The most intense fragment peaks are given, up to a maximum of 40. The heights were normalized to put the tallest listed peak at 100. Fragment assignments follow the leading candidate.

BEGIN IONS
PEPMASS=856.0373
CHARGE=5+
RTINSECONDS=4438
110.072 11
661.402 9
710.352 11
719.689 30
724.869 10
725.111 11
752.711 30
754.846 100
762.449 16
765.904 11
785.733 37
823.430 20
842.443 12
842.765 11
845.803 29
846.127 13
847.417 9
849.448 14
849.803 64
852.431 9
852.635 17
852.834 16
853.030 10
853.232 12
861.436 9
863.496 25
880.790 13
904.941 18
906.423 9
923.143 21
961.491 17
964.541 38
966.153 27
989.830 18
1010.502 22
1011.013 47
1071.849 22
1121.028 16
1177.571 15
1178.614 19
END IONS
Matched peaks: 661.402 y6, 762.449 y7 +T, 863.496 y8 +T, 964.541 y9 +T, 904.941 y18(2+), 961.491 y19(2+) +L, 1011.013 y20(2+) +V, 765.904 b14(2+), 1010.502 b18(2+), 719.689 b19(3+) +H, 752.711 b20(3+) +V, 785.733 b21(3+) +V, 823.430 b22(3+) +L, 842.443 b23(3+) +G, 861.436 b24(3+) +G, 923.143 b26(3+) +GQ, 966.153 b27(3+) +E, 989.830 b28(3+) +A, 1071.849 b30(3+) +MD, 852.431 p-H2O(5+), 852.635 p-NH3(5+), 110.072 imm(H), 852.834 p-NH3(5+)+i, 853.030 p-NH3(5+)+2i, 853.232 p-NH3(5+)+3i
Best match: TFRTERPVNSAALSPNYDHVVLGGGQEAMDVTTTSTRIGK 90%
Chemical formula: C182H295N55O62S; Theoretical neutral mass: 4275.1342 Da; Precursor mass error: +3.7 ppm; Share of listed intensity explained: 60%; Backbone bonds with an ion: 16 of 39; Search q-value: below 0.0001; Source protein: Eukaryotic translation initiation factor 3 subunit I (Eif3i, Q9QZD9); Residues: 225-264

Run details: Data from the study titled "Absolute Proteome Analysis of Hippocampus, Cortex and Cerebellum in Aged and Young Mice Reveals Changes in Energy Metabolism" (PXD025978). The sample was sourced from Mus musculus. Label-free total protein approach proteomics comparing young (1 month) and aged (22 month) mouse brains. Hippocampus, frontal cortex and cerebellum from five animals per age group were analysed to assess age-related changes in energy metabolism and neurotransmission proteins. Experimental condition: strain: C57BL/10J; extract: SDS lysate, MED FASP LysC and trypsin digest. Proteins were cut into peptides with trypsin. Recorded with HCD fragmentation (instrument: Q Exactive HF).